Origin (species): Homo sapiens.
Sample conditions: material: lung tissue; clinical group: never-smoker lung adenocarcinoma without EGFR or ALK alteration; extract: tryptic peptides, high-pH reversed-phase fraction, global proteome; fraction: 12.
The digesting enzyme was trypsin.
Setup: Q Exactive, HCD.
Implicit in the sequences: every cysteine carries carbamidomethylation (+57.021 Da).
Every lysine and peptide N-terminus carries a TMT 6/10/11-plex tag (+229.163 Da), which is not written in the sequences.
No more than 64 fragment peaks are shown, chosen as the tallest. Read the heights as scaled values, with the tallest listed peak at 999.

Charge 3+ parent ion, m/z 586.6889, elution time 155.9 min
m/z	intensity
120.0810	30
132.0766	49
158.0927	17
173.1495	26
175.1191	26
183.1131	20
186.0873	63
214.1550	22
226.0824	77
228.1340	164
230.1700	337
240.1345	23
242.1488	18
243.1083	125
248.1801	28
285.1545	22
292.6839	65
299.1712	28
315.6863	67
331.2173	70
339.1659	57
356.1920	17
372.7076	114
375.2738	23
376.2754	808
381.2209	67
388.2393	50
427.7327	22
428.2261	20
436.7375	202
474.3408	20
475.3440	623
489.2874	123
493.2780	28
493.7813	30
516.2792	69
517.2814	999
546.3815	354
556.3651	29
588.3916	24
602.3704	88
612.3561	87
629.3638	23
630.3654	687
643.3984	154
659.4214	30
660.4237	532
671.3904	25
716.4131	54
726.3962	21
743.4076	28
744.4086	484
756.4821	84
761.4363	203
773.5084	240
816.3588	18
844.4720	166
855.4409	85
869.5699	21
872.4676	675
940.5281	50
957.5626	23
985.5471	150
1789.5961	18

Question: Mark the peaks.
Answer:
- y1 +K, 376.2754
- y2 +V, 475.3440
- y3 +A, 546.3815
- y4 +N, 660.4237
- y5 +L, 773.5084
- b1 +T, 331.2173
- b2 +G, 388.2393
- b3 +E, 517.2814
- b4 +L, 630.3654
- b5 +N, 744.4086
- b6 +Q, 872.4676
- b7 +L, 985.5471
- y4-NH3, 643.3984
- y5-NH3, 756.4821
- y6-NH3, 869.5699
- b4-H2O, 612.3561
- b5-H2O, 726.3962
- b6-NH3, 855.4409
- a3, 489.2874
- a4, 602.3704
- a5, 716.4131
- a6, 844.4720
- a7, 957.5626
- int NA-CO, 158.0927
- int NA, 186.0873
- int QL-CO, 214.1550
- int LN, 228.1340
- int QL, 242.1488
- int NQ, 243.1083
- int NAV, 285.1545
- int LNA, 299.1712
- int LNQ, 356.1920
- whole tag, 230.1700

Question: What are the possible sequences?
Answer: TGELNQLLNAVK (0.99)

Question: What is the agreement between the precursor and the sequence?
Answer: The calculated m/z is 586.6890, so the error is -0.2 ppm.

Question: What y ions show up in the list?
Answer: y1, y2, y3, y4 and y5.

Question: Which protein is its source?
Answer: Thyroid receptor-interacting protein 11 (TRIP11, Q15643), residues 1522 to 1533.